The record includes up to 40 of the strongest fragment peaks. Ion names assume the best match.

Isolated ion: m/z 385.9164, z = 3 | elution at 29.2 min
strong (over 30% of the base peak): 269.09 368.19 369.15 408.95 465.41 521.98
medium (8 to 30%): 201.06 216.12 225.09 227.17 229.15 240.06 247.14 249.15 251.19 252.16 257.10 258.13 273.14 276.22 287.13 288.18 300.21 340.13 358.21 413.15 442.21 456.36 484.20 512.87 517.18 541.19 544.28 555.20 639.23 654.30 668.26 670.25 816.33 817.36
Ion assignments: 276.22 [y(2) +EK] | 517.18 [y(5) +AAV] | 816.33 [y(7) +TK[+70.0419]] | 408.95 [y(7)^2+] | 465.41 [y(8)^2+ +I] | 521.98 [y(9)^2+ +L] | 227.17 [b(2) +LL] | 340.13 [b(3) +I] | 639.23 [b(5) +TK[+70.0419]] | 258.13 [y(2)-H2O] | 817.36 [y(7) isotope]
Sequence: LLITK[+70.0419]AAVEK
P(correct): 0.85
PTMs: butyrylation on K5; Monoisotopic mass: 1154.7275 Da; Precursor mass error: -0.1 ppm; From protein: Large ribosomal subunit protein uL4 (rplD, P42921); Protein positions: 192-201; Observed mass: 1154.727 Da

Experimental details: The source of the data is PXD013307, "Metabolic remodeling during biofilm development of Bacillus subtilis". Sample from Bacillus subtilis subsp. subtilis NCIB 3610 = ATCC 6051 = DSM 10. Protease used: trypsin. Ions fragmented via HCD. Low-resolution MS/MS; allow 0.5 m/z on fragment masses.